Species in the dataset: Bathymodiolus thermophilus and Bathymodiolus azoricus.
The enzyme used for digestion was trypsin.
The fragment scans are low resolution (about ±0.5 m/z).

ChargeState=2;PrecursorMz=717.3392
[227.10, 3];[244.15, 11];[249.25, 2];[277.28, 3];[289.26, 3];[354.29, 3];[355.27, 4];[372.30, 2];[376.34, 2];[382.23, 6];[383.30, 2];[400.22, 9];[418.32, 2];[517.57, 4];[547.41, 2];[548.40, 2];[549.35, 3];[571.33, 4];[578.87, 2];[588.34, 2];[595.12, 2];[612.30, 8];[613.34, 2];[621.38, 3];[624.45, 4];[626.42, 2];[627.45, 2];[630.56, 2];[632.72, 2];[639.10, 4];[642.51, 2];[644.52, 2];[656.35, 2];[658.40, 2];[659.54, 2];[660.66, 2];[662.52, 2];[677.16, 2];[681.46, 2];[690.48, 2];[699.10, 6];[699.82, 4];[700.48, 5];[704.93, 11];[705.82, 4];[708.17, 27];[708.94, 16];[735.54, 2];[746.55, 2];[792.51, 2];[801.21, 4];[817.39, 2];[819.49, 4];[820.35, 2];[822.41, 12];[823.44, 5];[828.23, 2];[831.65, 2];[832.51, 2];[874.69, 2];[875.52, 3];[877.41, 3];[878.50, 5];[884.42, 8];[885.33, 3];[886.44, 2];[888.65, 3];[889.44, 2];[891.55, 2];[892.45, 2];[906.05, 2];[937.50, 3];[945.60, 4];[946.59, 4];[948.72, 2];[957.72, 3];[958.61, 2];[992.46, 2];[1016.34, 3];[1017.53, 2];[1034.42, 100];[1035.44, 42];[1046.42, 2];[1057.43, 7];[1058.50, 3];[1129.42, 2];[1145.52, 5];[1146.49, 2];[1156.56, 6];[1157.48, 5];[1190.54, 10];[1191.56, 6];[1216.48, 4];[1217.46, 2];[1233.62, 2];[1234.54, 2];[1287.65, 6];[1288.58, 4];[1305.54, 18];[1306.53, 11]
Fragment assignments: 289.26 [y3 +AAK], 418.32 [y4 +E], 549.35 [y5 +M], 822.41 [y7 +SW], 937.50 [y8 +D], 1034.42 [y9 +P], 1190.54 [y11 +GV], 1305.54 [y12 +D], 244.15 [b2 +KD], 400.22 [b4 +GV], 612.30 [b6 +PD], 1145.52 [b10], 1216.48 [b11 +A], 227.10 [b2-NH3], 382.23 [b4-H2O], 372.30 [a4], 708.17 [precursor-H2O²⁺], 613.34 [b6 iso1], 823.44 [y7 iso1], 1035.44 [y9 iso1], 1146.49 [b10 iso1], 1191.56 [y11 iso1], 1217.46 [b11 iso1], 1306.53 [y12 iso1]
Suggested sequence: KDGVPDSWMEAAK
Certainty: confident, 99%
PTMs: none | Molecular formula: C62H96N16O21S | Monoisotopic mass: 1432.6657 Da | Matched intensity: 55% | Bonds covered: 9 of 12 | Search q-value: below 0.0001